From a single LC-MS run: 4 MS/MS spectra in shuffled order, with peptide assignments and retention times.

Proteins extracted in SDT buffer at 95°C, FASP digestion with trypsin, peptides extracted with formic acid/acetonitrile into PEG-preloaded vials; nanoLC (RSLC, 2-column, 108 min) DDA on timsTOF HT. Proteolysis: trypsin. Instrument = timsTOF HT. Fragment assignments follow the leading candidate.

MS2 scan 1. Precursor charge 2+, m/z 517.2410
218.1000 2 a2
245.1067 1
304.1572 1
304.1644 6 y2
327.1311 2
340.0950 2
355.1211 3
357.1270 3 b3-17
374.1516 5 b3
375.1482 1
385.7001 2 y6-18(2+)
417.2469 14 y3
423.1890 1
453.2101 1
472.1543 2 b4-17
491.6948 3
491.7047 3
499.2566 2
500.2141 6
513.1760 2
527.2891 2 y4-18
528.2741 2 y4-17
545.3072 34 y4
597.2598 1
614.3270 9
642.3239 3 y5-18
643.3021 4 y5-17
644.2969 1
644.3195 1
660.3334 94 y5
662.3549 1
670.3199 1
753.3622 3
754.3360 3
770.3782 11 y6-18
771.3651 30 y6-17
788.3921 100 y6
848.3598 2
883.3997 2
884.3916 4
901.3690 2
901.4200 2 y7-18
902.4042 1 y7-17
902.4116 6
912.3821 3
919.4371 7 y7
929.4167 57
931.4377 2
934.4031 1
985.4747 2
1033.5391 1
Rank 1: NMQN[Deamidated]QLER
Confidence: high
Eluted at 26.8 min

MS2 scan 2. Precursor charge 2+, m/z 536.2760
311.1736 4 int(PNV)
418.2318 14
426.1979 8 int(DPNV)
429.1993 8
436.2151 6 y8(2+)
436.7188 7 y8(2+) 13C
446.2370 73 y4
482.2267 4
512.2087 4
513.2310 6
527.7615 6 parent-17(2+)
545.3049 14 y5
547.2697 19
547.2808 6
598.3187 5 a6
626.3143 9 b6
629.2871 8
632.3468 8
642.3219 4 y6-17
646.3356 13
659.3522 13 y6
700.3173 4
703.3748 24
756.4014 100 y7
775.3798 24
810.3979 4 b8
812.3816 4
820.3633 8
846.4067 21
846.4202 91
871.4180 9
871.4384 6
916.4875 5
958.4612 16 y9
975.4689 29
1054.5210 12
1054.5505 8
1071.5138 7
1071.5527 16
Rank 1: LSDPNVPSSR
Confidence: high
Eluted at 33.4 min

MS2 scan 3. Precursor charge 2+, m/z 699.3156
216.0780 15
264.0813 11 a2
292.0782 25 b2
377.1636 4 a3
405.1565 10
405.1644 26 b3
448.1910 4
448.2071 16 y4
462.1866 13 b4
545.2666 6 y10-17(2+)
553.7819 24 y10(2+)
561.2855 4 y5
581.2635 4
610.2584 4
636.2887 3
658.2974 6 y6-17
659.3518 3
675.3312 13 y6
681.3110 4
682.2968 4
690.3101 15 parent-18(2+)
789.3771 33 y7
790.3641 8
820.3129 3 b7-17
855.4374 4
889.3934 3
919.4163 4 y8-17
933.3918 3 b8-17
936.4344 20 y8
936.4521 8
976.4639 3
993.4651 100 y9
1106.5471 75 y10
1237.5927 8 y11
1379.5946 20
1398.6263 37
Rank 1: C[Carbamidomethyl]MLGFNNIN[Deamidated]DAK
Confidence: fairly high
Eluted at 61.7 min

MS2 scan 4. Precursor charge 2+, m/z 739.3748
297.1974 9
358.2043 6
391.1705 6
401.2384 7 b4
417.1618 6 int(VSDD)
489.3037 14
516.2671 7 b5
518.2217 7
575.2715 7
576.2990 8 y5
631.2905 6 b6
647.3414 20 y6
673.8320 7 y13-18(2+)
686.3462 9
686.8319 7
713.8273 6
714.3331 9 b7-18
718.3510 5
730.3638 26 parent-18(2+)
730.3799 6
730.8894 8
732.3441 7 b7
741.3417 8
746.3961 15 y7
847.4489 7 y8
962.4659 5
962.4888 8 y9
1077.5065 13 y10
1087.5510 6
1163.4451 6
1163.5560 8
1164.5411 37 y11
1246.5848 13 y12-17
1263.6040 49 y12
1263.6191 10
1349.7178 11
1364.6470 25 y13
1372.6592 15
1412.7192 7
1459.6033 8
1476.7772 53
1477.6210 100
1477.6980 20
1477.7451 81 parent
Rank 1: ITVSDDTVANTVDK
Confidence: high
Eluted at 49.9 min